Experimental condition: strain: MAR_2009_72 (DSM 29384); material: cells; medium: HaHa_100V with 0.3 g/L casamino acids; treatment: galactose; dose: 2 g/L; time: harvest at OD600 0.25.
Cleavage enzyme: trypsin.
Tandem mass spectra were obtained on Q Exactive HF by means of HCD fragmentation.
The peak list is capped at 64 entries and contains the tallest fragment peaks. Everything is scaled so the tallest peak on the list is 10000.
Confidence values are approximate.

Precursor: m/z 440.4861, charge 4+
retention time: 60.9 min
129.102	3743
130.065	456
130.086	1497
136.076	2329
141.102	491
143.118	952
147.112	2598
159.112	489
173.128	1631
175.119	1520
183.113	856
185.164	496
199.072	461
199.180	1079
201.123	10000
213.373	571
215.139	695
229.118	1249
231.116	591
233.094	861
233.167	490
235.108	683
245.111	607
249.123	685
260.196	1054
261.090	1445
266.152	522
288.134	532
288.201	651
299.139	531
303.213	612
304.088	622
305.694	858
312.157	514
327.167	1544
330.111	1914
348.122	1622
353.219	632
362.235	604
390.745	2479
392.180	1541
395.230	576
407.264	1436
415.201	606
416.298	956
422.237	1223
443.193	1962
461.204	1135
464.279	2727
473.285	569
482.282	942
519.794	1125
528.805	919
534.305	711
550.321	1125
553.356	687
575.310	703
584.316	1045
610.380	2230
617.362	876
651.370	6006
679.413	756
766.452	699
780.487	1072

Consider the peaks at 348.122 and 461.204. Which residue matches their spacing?
The step is 113.082; leucine or isoleucine (L/I) has residue mass 113.084 and matches it.

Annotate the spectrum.
y1 (147.112), y2 (303.213), y3 (416.298), y4 (553.356), y5 (610.380), y5^2 (305.694), y6^2 (362.235), y7 (780.487), y7^2 (390.745), y8^2 (464.279), y9^2 (528.805), b2 (261.090), b3 (348.122), b4 (461.204), y1-18 (129.102), y1-17 (130.086), y9-18^2 (519.794), y10-18^2 (584.316), b3-18 (330.111), b4-18 (443.193), a2 (233.094)

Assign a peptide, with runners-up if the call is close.
MESLIEEFGLGHIRK
How sure: very high, 99%

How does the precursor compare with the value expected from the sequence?
+1.1 ppm, based on a calculated m/z of 440.4856.